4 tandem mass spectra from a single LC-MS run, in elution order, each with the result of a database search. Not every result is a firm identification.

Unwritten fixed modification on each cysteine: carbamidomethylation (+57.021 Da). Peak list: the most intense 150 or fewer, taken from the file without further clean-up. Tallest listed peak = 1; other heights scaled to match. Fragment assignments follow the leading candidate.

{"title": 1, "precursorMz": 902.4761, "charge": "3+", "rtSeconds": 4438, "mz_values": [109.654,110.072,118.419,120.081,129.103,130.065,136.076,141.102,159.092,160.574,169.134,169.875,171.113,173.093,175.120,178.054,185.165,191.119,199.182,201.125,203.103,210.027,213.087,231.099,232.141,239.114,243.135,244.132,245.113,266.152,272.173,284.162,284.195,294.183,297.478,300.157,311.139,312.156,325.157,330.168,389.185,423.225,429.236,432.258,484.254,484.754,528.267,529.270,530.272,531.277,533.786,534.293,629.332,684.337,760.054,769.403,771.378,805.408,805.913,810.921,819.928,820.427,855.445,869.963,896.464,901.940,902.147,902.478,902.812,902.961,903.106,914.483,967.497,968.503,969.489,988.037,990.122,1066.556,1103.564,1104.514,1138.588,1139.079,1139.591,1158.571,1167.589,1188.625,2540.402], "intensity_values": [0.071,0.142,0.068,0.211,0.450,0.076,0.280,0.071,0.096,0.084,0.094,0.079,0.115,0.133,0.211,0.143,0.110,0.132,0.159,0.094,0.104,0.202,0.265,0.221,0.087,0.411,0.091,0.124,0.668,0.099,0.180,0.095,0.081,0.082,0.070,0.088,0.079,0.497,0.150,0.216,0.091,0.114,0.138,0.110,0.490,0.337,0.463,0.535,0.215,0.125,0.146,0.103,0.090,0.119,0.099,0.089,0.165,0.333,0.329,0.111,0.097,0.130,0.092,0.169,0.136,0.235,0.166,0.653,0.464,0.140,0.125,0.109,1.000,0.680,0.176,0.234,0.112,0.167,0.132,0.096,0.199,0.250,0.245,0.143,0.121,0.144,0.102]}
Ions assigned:
- 175.120: y1
- 232.141: y2
- 432.258: y4
- 684.337: y6
- 771.378: y7
- 967.497: y9
- 484.254: y9^2+
- 1066.556: y10
- 533.786: y10^2+
- 769.403: y14^2+
- 1138.588: y21^2+
- 231.099: b2
- 330.168: b3
- 429.236: b4
- 819.928: b15^2+
- 529.270: y5-H2O
- 213.087: b2-H2O
- 312.156: b3-H2O
- 810.921: b15-H2O^2+
- 203.103: a2
- 896.464: precursor-NH3^3+
- 902.147: precursor^3+
- 171.113: int VA
- 201.125: int TV
- 244.132: int DK
- 266.152: int PVS-H2O
- 284.162: int PVS
- 110.072: immonium H
- 484.754: y9^2+ 13C
- 530.272: y5-H2O 13C
- 531.277: y5-H2O 13C2
- 534.293: y10^2+ 13C
- 820.427: b15^2+ 13C
- 902.478: precursor^3+ 13C
- 902.812: precursor^3+ 13C2
- 968.503: y9 13C
Sequence: ETVVADDPVKLDDKLVPVSHDSLGR at M+1 (very high, 99%)
Mods: none
Theoretical neutral mass: 2703.4079 Da
Order not fixed by the main ion series: E1-T2, A5-L11, D12-L15, P17-V18, H20-D21, S22-L23

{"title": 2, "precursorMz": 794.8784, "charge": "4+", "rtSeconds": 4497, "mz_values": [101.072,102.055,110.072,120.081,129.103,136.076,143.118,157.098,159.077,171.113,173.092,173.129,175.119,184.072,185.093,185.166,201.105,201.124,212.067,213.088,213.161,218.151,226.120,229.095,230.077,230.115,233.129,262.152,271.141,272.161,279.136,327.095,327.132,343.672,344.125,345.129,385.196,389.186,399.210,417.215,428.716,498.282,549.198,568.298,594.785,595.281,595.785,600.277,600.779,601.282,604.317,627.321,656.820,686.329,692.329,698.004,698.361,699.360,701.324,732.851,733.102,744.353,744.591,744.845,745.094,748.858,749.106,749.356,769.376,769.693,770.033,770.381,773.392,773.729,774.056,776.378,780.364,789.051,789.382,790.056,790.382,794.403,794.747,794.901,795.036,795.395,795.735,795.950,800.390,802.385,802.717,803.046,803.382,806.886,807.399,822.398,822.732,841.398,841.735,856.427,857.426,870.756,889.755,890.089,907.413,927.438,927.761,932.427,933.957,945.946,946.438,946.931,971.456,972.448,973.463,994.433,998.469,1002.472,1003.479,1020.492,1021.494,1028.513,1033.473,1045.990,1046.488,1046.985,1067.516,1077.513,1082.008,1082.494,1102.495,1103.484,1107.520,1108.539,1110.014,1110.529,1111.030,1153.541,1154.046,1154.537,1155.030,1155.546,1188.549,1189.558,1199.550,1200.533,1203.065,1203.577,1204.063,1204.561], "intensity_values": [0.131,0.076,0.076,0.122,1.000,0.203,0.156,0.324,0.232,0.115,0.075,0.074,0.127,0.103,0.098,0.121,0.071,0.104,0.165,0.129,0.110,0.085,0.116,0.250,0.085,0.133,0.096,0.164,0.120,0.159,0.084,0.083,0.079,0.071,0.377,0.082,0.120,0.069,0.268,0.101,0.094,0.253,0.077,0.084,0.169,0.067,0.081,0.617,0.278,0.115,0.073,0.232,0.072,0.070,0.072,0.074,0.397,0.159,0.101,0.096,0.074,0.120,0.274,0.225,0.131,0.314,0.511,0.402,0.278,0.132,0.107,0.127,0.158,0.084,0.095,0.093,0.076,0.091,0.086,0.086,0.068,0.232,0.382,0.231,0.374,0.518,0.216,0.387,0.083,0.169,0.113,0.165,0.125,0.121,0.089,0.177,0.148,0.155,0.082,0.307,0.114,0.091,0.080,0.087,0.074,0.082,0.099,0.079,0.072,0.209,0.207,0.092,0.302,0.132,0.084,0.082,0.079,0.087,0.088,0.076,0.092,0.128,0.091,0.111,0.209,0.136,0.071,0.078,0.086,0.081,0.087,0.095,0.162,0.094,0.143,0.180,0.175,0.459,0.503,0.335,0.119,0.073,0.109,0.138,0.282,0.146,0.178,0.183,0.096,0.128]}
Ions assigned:
- 175.119: y1
- 262.152: y2
- 399.210: y3
- 498.282: y4
- 627.321: y5
- 698.361: y6
- 385.196: y7^2+
- 856.427: y8
- 428.716: y8^2+
- 971.456: y9
- 1102.495: y10
- 1199.550: y11
- 600.277: y11^2+
- 656.820: y12^2+
- 806.886: y15^2+
- 945.946: y17^2+
- 1002.472: y18^2+
- 1045.990: y19^2+
- 1110.014: y21^2+
- 1153.541: y22^2+
- 769.376: y22^3+
- 1203.065: y23^2+
- 802.385: y23^3+
- 157.098: b2
- 271.141: b3
- 932.427: b19^2+
- 1067.516: b12-H2O
- 1028.513: b21-H2O^2+
- 129.103: a2
- 143.118: int GL-CO
- 159.077: int TG
- 171.113: int GL
- 173.129: int SL-CO
- 185.166: int LV-CO
- 201.124: int SL
- 213.161: int LV
- 229.095: int NN
- 230.077: int ND
- 230.115: int SAA
- 272.161: int TGL
- 344.125: int PMD
- 102.055: immonium E
- 110.072: immonium H
- 136.076: immonium Y
- 345.129: int PMD 13C
- 600.779: y11^2+ 13C
- 601.282: y11^2+ 13C2
- 699.360: y6 13C
- 802.717: y23^3+ 13C
- 803.046: y23^3+ 13C2
- 803.382: y23^3+ 13C3
- 857.426: y8 13C
- 1046.488: y19^2+ 13C
- 1046.985: y19^2+ 13C2
- 1154.046: y22^2+ 13C
Sequence: GVNNDTGLVSGASLYDKGDLPMDSAAEVHSR at M+1 (low, 60%); or GVNN(deam)DTGLVSGASLYDKGDLPMDSAAEVHSR (very low, 30%); or GVN(deam)NDTGLVSGASLYDKGDLPMDSAAEVHSR (very low, 5%)
A deamidated peptide is hard to tell from a heavier isotope of the unmodified one.

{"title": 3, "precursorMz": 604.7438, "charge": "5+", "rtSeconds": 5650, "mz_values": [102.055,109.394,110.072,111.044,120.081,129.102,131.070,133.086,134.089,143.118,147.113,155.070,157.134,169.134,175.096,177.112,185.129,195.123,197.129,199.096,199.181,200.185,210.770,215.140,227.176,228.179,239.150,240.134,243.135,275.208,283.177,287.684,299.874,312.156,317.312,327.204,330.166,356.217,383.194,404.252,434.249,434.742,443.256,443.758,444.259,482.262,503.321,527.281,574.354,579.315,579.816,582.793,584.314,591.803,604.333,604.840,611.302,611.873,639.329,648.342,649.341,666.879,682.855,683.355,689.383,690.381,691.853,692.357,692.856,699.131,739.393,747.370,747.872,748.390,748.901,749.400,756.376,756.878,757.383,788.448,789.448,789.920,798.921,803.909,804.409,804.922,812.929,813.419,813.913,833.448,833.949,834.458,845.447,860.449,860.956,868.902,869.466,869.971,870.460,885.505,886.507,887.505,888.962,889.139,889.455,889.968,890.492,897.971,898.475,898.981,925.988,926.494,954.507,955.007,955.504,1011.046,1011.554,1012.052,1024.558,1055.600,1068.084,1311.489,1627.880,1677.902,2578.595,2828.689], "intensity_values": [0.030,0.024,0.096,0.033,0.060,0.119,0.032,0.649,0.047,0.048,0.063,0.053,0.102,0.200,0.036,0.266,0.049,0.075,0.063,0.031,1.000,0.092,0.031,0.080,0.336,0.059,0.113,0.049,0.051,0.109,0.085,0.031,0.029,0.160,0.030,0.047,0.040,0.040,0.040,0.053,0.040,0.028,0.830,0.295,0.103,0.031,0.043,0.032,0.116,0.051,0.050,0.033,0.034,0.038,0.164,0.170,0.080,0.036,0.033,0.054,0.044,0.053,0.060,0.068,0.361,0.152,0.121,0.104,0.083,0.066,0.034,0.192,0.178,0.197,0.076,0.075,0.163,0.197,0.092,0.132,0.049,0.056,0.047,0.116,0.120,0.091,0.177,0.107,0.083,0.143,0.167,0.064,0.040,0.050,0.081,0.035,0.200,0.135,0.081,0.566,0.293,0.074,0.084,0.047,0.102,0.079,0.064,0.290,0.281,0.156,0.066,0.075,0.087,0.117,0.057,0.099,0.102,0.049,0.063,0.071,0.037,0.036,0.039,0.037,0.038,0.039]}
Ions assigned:
- 147.113: y1
- 275.208: y2
- 404.252: y3
- 503.321: y4
- 574.354: y5
- 287.684: y5^2+
- 689.383: y6
- 788.448: y7
- 885.505: y8
- 443.256: y8^2+
- 1055.600: y10
- 227.176: b2
- 356.217: b3
- 869.466: b15^2+
- 925.988: b16^2+
- 1011.046: b18^2+
- 129.102: y1-H2O
- 434.249: y8-H2O^2+
- 434.742: y8-NH3^2+
- 527.281: b9-H2O^2+
- 584.314: b10-NH3^2+
- 860.449: b15-H2O^2+
- 860.956: b15-NH3^2+
- 199.181: a2
- 169.134: int PV-CO
- 197.129: int PV
- 215.140: int IE-CO
- 243.135: int IE
- 312.156: int PVD
- 330.166: int EIS
- 383.194: int PVDA
- 482.262: int PVDAV
- 611.302: int PVDAVE
- 102.055: immonium E
- 110.072: immonium H
- 120.081: immonium F
- 200.185: a2 13C
- 228.179: b2 13C
- 443.758: y8^2+ 13C
- 444.259: y8^2+ 13C2
- 690.381: y6 13C
- 789.448: y7 13C
- 869.971: b15^2+ 13C
- 886.507: y8 13C
- 887.505: y8 13C2
- 926.494: b16^2+ 13C
- 1011.554: b18^2+ 13C
- 1012.052: b18^2+ 13C2
Sequence: LIEPFSRVEISHISELIGLPVDAVEKK at M+1 (very high, 99%)
Mods: none
Theoretical neutral mass: 3017.6801 Da
Order not fixed by the main ion series: P4-E15

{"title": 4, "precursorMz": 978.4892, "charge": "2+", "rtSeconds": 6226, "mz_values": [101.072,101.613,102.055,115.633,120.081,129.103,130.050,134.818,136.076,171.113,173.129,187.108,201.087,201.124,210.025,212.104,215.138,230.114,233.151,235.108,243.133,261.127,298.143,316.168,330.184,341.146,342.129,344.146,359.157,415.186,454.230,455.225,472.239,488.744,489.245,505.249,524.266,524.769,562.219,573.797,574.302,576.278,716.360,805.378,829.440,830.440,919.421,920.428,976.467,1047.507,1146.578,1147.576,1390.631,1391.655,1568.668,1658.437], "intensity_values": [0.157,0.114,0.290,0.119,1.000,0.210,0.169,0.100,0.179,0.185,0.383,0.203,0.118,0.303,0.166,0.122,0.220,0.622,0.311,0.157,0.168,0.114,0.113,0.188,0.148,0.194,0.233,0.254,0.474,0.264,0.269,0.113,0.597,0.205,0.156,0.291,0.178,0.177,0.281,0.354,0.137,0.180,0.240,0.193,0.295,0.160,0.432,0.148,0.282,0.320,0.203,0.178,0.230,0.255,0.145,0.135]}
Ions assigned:
- 233.151: y2
- 230.114: b2
- 359.157: b3
- 472.239: b4
- 716.360: b6
- 829.440: b7
- 976.467: b8
- 1047.507: b9
- 1146.578: b10
- 1390.631: b12
- 102.055: y1-H2O
- 215.138: y2-H2O
- 212.104: b2-H2O
- 341.146: b3-H2O
- 342.129: b3-NH3
- 454.230: b4-H2O
- 101.072: a1
- 171.113: int AV
- 173.129: int SI-CO
- 201.124: int SI
- 235.108: int FS
- 243.133: int EL
- 261.127: int LM(ox)
- 344.146: int VED
- 505.249: int PFLM(ox)
- 120.081: immonium F
- 830.440: b7 13C
- 1147.576: b10 13C
Sequence: QTELPFLM(ox)AVEDVFSIT (very high, 99%)
Mods: oxidation on M8
Theoretical neutral mass: 1954.9598 Da
Mass error: +2.1 ppm
Specificity: one end was not made by the enzyme
Order not fixed by the main ion series: Q1-T2, P5-F6, E11-D12, V13-S15, I16-T17

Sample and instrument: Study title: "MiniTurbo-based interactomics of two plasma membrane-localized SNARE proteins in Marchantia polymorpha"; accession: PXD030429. The material is from Marchantia polymorpha. The proteins were cleaved with trypsin. Fragment spectra were generated by HCD and measured on Q Exactive.